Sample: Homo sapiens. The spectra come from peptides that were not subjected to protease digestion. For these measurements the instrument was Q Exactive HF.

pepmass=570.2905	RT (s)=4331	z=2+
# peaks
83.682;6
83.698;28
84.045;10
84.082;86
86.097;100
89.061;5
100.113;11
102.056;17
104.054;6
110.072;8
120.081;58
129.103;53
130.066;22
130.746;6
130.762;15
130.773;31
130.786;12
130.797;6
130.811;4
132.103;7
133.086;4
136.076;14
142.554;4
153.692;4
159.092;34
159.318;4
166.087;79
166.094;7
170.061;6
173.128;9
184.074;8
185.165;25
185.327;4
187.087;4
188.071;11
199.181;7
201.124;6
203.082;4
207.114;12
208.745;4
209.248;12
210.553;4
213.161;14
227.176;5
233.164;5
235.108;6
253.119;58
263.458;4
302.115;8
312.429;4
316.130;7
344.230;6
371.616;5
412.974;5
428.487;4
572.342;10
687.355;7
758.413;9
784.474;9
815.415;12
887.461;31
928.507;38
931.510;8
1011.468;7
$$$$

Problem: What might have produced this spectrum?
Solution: KSKLDWESF (very strong, 99%)

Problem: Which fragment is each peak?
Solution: 84.05 imm(E-H2O); 84.08 imm(K-NH3); 86.10 imm(L/I); 102.06 imm(E); 120.08 imm(F); 159.09 imm(W); 166.09 y1; 235.11 y2-H2O; 253.12 y2; 344.23 b3; 572.34 b5; 758.41 b6; 887.46 b7; 1011.47 y8

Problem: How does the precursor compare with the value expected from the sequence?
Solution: That is an error of +0.5 ppm, since the calculated m/z is 570.2902.

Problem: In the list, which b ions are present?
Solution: b3, b5, b6 and b7.